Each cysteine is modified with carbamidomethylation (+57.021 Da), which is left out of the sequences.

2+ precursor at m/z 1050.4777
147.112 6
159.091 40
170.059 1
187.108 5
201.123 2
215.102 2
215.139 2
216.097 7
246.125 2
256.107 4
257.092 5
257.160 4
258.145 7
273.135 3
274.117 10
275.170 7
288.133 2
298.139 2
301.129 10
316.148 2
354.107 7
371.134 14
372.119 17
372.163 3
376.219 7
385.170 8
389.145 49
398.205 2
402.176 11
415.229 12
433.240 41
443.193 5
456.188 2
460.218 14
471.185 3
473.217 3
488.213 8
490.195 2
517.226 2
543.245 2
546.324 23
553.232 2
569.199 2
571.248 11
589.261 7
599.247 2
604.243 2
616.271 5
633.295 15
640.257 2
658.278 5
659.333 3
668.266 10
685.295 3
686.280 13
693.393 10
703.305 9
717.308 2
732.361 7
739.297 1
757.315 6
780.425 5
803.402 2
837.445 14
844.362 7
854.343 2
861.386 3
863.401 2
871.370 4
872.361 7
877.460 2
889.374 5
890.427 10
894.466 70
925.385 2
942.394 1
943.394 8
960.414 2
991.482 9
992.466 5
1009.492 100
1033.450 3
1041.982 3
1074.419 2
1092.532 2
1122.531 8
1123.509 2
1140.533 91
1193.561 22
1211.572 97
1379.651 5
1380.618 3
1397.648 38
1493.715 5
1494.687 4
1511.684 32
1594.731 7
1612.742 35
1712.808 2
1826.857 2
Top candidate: WSDVTNWAMN(deam)GGSFLGTQK
Confidence: very high, 99%
PTMs: deamidation on N10; Calculated monoisotopic mass: 2098.9418 Da; Error: -0.5 ppm; Cleavages seen: 17 of 18; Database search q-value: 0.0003; Neutral mass: 2098.941 Da
Fragment assignments: y1 147.112; imm. W 159.091; DV-CO internal 187.108; VT internal 201.123; DV internal 215.102; TN internal 216.097; a2 246.125; b2-H2O 256.107; y2-H2O 257.160; y2-NH3 258.145; NW-CO internal 273.135; b2 274.117; y2 275.170; DVT-H2O internal 298.139; NW internal 301.129; DVT internal 316.148; b3-H2O 371.134; NWA internal 372.163; y3 376.219; b3 389.145; TNW internal 402.176; y4-H2O 415.229; y4 433.240; a4 460.218; TNWA internal 473.217; b4 488.213; y5 546.324; b5-H2O 571.248; b5 589.261; b6-H2O 685.295; b6-NH3 686.280; y6 693.393; b6 703.305; y7 780.425; y8 837.445; b7-H2O 871.370; b7-NH3 872.361; y9 894.466; b8-NH3 943.394; b8 960.414; y10-H2O 991.482; y10-NH3 992.466; y10 1009.492; y11-H2O 1122.531; y11-NH3 1123.509; y11 1140.533; y12-H2O 1193.561; y12 1211.572; y13-H2O 1379.651; y13-NH3 1380.618; y13 1397.648; y14 1511.684; y15-H2O 1594.731; y15 1612.742

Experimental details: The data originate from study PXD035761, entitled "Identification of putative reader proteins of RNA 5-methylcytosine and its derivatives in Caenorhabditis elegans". Sample from Caenorhabditis elegans. Recorded for this sample: material: whole worm lysate, RNA bait pulldown; time: gravid adult; medium: NGM plates with E. coli HB101. Proteolysis: trypsin. Mass spectrometer used: Q Exactive. Charge deconvolution was applied to those fragments whose charge was readable.